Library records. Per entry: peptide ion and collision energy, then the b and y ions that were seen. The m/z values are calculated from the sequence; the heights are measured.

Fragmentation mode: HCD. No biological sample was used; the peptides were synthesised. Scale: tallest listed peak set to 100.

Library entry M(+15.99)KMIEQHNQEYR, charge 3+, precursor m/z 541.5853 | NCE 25
276.138 11 b(2)
338.182 26 y(2)
407.178 7 b(3)
423.696 11 y(6)^2+
457.715 11 b(7)^2+
467.225 4 y(3)
487.726 19 y(7)^2+
514.736 15 b(8)^2+
520.262 100 b(4)
552.247 15 y(8)^2+
578.766 4 b(9)^2+
595.283 11 y(4)
608.789 33 y(9)^2+
643.287 26 b(10)^2+
649.305 11 b(5)
674.309 63 y(10)^2+
709.326 22 y(5)
738.357 7 y(11)^2+
777.363 4 b(6)
846.385 4 y(6)

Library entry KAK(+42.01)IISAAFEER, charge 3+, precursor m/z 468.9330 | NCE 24
175.119 5 y(1)
290.640 24 y(4)^2+
298.710 4 b(5)^2+
304.162 18 y(2)
326.158 11 y(5)^2+
342.226 18 b(6)^2+
361.677 3 y(6)^2+
370.245 6 b(3)
377.745 4 b(7)^2+
405.193 3 y(7)^2+
413.263 4 b(8)^2+
433.204 47 y(3)
483.329 59 b(4)
580.273 100 y(4)
596.413 28 b(5)
651.310 73 y(5)
683.445 23 b(6)
722.347 28 y(6)
754.482 43 b(7)
809.379 46 y(7)
825.519 23 b(8)

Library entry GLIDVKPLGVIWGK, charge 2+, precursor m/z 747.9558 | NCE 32
147.113 18 y(1)
171.113 33 b(2)
204.134 63 y(2)
284.197 20 b(3)
390.214 84 y(3)
399.224 67 b(4)
435.266 6 y(8)^2+
498.292 26 b(5)
499.313 13 y(9)^2+
503.298 25 y(4)
548.847 7 y(10)^2+
602.366 3 y(5)
606.361 13 y(11)^2+
626.387 3 b(6)
646.392 2 b(12)^2+
659.388 12 y(6)
662.903 18 y(12)^2+
719.445 3 y(13)^2+
723.440 6 b(7)
772.472 5 y(7)
836.524 2 b(8)
869.524 100 y(8)
893.545 6 b(9)
992.614 13 b(10)
997.619 35 y(9)
1096.688 11 y(10)
1105.698 15 b(11)
1211.715 19 y(11)
1291.777 3 b(12)
1324.799 3 y(12)
1348.799 1 b(13)